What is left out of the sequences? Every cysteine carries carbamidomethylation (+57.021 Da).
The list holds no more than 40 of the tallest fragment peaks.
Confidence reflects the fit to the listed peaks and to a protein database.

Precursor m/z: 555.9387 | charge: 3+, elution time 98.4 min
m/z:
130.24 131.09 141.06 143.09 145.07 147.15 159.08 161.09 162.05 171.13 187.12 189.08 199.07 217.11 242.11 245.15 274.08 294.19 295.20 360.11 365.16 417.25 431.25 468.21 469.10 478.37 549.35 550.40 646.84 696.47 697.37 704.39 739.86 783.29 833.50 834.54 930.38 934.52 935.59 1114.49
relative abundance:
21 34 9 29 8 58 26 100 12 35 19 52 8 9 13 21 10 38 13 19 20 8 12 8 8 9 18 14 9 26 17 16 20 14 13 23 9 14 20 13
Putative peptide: TSADEDLTHFALAFK (prob. 99%)
Mods: none | Monoisotopic mass: 1664.8046 Da | Precursor mass error: -6.2 ppm | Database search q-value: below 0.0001 | Taxon: Prymnesium parvum | Neutral mass: 1664.794 Da | Residues the ladder does not order: A3-D4, E5-L7
Annotated peaks: 147.15: y1, 161.09: a2, 171.13: b2-H2O, 189.08: b2, 242.11: b3-H2O, 294.19: y2, 365.16: y3, 417.25: y7^2 or b8^2, 431.25: y11^3, 468.21: y8^2, 478.37: y4, 549.35: y5, 646.84: y11^2, 696.47: y6, 739.86: y13^2, 783.29: y14^2, 833.50: y7, 934.52: y8

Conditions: The sample was taken from Prymnesium parvum. Sample conditions: strain: 12B1; material: lyophilized cell pellet; extract: tryptic peptides (urea/SDS lysate). Enzyme used for proteolysis: trypsin. Spectra from Orbitrap Fusion, fragmentation method HCD. Fragments were measured at unit resolution, so match them within 0.5 m/z.